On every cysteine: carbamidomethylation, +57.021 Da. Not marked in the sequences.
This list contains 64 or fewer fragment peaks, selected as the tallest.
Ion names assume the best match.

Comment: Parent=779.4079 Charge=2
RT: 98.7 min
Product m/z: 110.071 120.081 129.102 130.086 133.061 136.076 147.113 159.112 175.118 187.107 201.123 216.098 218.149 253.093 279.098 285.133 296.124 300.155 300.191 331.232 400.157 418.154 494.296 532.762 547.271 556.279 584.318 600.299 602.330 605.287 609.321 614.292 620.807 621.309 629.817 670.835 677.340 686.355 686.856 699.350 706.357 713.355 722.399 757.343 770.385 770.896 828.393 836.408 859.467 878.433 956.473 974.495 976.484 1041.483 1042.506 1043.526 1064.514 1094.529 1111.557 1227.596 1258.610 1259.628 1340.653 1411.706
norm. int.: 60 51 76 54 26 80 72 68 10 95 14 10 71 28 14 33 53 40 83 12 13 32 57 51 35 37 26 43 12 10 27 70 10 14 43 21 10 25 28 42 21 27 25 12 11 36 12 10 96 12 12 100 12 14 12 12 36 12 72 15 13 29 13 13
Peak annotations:
H immonium: 110.071
F immonium: 120.081
y1-H2O: 129.102
y1-NH3: 130.086
Y immonium: 136.076
y1: 147.113
a2: 159.112
b2: 187.107
y2-NH3: 201.123
y2: 218.149
HN(deam) internal: 253.093
DY internal: 279.098
FH internal: 285.133
b3: 300.191
y3: 331.232
y4: 494.296
b9++: 532.762
y9-H2O++: 547.271
y9++: 556.279
b5: 584.318
b10-H2O++: 605.287
y5: 609.321
b10++: 614.292
y10-H2O++: 620.807
y10-NH3++: 621.309
y10++: 629.817
b11++: 670.835
y11-H2O++: 677.340
y11++: 686.355
y11++ isotope: 686.856
b6: 699.350
b12++: 706.357
y6: 722.399
prec-NH3++: 770.896
b7: 836.408
y7: 859.467
y8-H2O: 956.473
y8: 974.495
b9: 1064.514
y9-NH3: 1094.529
y9: 1111.557
y10: 1258.610
b11: 1340.653
b12: 1411.706
Ranked matches:
#1 SVIFHN(deam)HLDYLAK - 99%
Precursor error: +1.6 ppm; Protein match: WD repeat and HMG-box DNA-binding protein 1 (WDHD1, O75717); Residues: 732-744; Neutral mass: 1556.801 Da

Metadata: Species: Homo sapiens. Conditions of this sample: strain: K562; treatment: none (nuclear proteome); extract: nuclear extract, FASP digest; method: label-free, SAX fractionation; fraction: SAX pH 6. Proteins were proteolysed with trypsin. Fragmentation used: HCD.